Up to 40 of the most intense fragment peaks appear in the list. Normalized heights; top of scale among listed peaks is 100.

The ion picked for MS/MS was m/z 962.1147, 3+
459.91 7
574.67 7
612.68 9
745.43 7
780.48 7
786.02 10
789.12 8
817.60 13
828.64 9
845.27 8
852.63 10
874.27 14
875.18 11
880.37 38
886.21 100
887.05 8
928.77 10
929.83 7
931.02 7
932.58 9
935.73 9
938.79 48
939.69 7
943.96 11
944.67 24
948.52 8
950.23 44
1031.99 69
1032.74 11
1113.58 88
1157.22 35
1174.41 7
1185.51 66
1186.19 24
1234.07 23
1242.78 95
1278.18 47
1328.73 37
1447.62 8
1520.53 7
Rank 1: EVTANGSYWENGEWIETEPM(ox)EIKR, 99%
Monoisotopic mass: 2883.3021 Da | Precursor mass error: +7.0 ppm | Explained intensity: 68% | Protein match: Carboxynorspermidine dehydrogenase (C8U37_12522, A0A2T5IAU4) | Taxon: Trichococcus patagoniensis | Precursor neutral mass: 2883.322 Da | Residues the ladder does not order: E1-V2, W14-I15, E16-T17, E18-R24
Peak assignments: y22(3+) = 886.21; y20(2+) = 1242.78; y17(2+) = 1113.58; y16(2+) = 1031.99; y19(2+) = 1185.51; y15(2+) = 938.79; y21(2+) = 1278.18; y22(2+) = 1328.73; y18(2+) = 1157.22; y14(2+) = 874.27; y13(2+) = 817.60; y21(3+) = 852.63; y11 = 1447.62; y12(2+) = 789.12; y9(2+) = 574.67; y7(2+) = 459.91

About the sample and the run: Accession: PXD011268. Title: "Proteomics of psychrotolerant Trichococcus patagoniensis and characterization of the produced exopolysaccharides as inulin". The sample derives from Trichococcus patagoniensis. Recorded for this sample: strain: DSM 18806T; material: cells; treatment: growth at 0 °C; extract: French press lysate, in-gel tryptic digest; fraction: gel slice b. The digest was prepared with trypsin. Fragment spectra were generated by CID and measured on LTQ Orbitrap. MS2 resolution: low (0.5 m/z tolerance).